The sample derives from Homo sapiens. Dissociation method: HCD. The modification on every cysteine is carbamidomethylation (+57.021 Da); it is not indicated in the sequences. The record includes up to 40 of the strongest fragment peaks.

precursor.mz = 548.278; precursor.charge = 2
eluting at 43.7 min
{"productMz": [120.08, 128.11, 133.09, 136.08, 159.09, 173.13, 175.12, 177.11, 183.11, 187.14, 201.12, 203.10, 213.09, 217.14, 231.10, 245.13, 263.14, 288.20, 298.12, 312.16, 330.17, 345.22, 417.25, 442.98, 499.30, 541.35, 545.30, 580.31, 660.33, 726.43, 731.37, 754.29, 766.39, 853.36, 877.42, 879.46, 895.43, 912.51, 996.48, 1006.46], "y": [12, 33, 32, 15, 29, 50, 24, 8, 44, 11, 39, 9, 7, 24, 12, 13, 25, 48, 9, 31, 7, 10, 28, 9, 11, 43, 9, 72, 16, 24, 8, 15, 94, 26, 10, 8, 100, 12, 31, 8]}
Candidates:
1. VTEWYELR	99%
Molecular formula: C51H74N12O15 | Backbone bonds with an ion: 7 of 7 | Neutral mass: 1094.541 Da | Residues whose order the peaks leave open: none
Annotation:
- 136.08: Y immonium
- 159.09: W immonium
- 173.13: a2
- 175.12: y1
- 183.11: b2-H2O
- 201.12: b2
- 203.10: internal-TE-CO
- 213.09: internal-TE-H2O
- 231.10: internal-TE
- 288.20: y2
- 312.16: b3-H2O
- 330.17: b3
- 417.25: y3
- 580.31: y4
- 766.39: y5
- 877.42: y6-H2O
- 895.43: y6
- 996.48: y7